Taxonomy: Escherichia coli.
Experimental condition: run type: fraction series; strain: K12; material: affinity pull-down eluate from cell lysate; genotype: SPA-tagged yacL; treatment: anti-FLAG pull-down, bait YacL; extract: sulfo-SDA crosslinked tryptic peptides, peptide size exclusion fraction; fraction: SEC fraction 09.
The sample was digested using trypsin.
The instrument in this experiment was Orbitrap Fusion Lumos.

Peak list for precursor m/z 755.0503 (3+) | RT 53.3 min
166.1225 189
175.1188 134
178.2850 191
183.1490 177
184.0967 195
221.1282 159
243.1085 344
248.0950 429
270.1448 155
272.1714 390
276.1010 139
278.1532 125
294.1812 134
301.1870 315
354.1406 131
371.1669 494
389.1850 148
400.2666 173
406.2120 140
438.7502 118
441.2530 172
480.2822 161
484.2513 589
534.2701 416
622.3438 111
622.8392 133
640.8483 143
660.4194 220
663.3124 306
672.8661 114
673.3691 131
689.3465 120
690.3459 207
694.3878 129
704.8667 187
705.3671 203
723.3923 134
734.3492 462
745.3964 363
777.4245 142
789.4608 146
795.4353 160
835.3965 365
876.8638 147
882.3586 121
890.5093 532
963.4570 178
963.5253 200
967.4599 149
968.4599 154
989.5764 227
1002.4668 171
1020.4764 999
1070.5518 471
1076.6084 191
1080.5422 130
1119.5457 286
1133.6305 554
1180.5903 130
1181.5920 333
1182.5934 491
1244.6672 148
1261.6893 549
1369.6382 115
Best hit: NQQLPLTVSYVGQTAEGAQMK [99%]
Modified residues: none; Chemical formula: C97H159N27O33S; Precursor error: -1.0 ppm; Share of listed intensity explained: 38%; Backbone bonds with an ion: 15 of 20; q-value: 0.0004; Taxon: Escherichia coli; Measured neutral mass: 2262.129 Da; Order not fixed by the main ion series: N1-Q2, P5-L6, S9-Y10, G17-A18, M20-K21
Ions assigned: 243.1085: b2, 278.1532: y2, 354.1406: b3-17, 371.1669: b3, 389.1850: y3-17, 406.2120: y3, 484.2513: b4, 534.2701: y5, 663.3124: y6, 694.3878: b6, 734.3492: y7, 777.4245: b7-18, 795.4353: b7, 835.3965: y8, 963.4570: y9, 963.5253: b9-18, 1002.4668: y10-18, 1020.4764: y10, 1119.5457: y11, 1369.6382: y13